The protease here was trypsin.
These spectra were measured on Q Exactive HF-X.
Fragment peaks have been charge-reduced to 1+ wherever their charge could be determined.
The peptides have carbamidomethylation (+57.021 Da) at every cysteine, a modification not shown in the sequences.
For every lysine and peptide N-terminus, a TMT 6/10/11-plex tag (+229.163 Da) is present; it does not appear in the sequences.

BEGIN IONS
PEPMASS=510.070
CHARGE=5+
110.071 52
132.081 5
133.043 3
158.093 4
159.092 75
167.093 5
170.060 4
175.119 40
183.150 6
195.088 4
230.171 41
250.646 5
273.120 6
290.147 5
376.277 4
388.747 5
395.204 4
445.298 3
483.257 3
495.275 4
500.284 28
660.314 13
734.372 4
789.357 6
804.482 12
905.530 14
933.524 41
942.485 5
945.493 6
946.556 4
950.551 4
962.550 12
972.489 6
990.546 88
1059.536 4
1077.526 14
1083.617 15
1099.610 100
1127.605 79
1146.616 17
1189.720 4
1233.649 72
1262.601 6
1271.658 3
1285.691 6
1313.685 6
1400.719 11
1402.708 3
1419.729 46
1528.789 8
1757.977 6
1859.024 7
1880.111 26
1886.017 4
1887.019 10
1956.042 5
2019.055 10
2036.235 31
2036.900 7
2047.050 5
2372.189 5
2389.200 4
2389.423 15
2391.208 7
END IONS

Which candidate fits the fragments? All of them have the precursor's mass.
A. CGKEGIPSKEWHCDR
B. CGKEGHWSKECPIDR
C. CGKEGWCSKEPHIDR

B, which is CGKEGHWSKECPIDR. Looking at matched b and y ions, we get 6 for A, 18 for B and 6 for C.

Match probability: 0.99
Interpreted peaks: 1099.610 = a6, 990.546 = b5, 1127.605 = b6, 159.092 = immonium W, 1233.649 = y8, 110.071 = immonium H, 1419.729 = y9, 933.524 = b4, 230.171 = intact tag, 175.119 = y1, 500.284 = y4, 1146.616 = y7, 905.530 = a4, 660.314 = y5, 804.482 = b3, 962.550 = a5, 1400.719 = b8, 1887.019 = b10, 2019.055 = a11, 1859.024 = a10, 1313.685 = b7, 789.357 = y6, 1285.691 = a7, 273.120 = y2-NH3, 1757.977 = b9, 167.093 = int(GH-CO), 2047.050 = b11, 250.646 = y4²⁺, 290.147 = y2, 734.372 = int(SKEC), 195.088 = int(GH), 158.093 = y1-NH3, 1402.708 = y9-NH3, 133.043 = immonium C(cam), 483.257 = y4-NH3, 445.298 = int(SK)